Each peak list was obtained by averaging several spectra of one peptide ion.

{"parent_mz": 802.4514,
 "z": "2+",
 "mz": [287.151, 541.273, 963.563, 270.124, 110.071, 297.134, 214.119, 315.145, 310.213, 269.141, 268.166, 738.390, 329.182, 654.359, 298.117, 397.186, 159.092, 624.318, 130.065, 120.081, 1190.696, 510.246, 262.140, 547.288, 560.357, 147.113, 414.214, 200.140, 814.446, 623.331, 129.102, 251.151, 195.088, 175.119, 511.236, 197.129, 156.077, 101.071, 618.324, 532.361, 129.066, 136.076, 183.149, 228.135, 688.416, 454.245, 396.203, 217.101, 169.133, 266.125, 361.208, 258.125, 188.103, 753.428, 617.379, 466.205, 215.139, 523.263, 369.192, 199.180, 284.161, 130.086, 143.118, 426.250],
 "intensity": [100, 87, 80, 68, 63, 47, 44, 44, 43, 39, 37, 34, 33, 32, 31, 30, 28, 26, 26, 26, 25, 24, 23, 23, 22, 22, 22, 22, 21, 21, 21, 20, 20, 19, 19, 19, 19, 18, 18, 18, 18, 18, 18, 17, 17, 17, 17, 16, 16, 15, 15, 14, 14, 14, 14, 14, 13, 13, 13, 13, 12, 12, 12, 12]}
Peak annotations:
541.273	y6
654.359	y7 +L
753.428	y8 +V
963.563	y10 +PL
1190.696	y12 +NL
315.145	b2 +QW
414.214	b3 +V
738.390	b6 +NLP
329.182	y4-H2O
523.263	y6-H2O
297.134	b2-H2O
298.117	b2-NH3
396.203	b3-H2O
397.186	b3-NH3
510.246	b4-H2O
511.236	b4-NH3
623.331	b5-H2O
624.318	b5-NH3
101.071	a1
287.151	a2
129.066	internal GA
195.088	internal HG
200.140	internal NL-CO
214.119	internal VN
228.135	internal NL
251.151	internal LH
266.125	internal HGA
310.213	internal PLV
560.357	internal PLVLH
617.379	internal PLVLHG
110.071	H immonium
159.092	W immonium
Suggested sequence: QWVNLPLVLHGASGL
Confidence: high, 99%
Elemental formula: C75H118N20O19
Calculated monoisotopic mass: 1602.8882 Da
Explained intensity: 62%
Residues the ladder does not order: Q1-W2, N4-L5, H10-L15

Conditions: Organism: Escherichia coli. Fragment ions were generated by HCD.